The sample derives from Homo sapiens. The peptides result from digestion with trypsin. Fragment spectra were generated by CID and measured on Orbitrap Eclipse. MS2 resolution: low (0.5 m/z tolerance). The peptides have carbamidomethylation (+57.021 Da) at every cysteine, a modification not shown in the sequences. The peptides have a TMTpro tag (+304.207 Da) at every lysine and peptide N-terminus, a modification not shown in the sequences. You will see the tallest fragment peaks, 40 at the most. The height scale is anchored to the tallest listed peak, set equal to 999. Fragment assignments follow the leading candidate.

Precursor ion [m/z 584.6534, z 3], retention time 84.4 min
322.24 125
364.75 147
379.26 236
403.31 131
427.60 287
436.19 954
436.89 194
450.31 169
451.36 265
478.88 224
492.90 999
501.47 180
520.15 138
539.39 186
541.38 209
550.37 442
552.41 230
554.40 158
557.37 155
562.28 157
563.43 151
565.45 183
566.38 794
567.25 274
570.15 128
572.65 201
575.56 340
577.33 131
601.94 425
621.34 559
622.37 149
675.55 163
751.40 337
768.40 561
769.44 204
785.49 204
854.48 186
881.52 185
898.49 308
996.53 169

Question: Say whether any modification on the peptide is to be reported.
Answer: No, nothing to report.

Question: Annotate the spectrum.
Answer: 403.31 y(3) +IDR, 550.37 y(4) +F, 621.34 y(5) +A, 768.40 y(6) +F, 881.52 y(7) +L, 996.53 y(8) +D, 322.24 b(4)++, 436.19 b(6)++ +LD, 492.90 b(7)++ +L, 566.38 b(8)++ +F, 601.94 b(9)++ +A, 675.55 b(10)++ +F, 557.37 b(8)-H2O++, 622.37 y(5) isotope, 769.44 y(6) isotope

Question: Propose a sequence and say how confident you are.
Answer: HGSGLDLFAFIDR
Chance of being right: 0.99

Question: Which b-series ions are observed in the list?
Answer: b4, b6, b7, b8, b9 and b10.

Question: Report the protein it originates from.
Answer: PAS domain-containing serine/threonine-protein kinase (PASK, Q96RG2), residues 1084 to 1096.

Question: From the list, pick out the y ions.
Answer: y3, y4, y5, y6, y7 and y8.

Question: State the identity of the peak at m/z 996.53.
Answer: You are looking at y(8) at m/z 996.53, which corresponds to the last 8 residues (DLFAFIDR), charge 1+.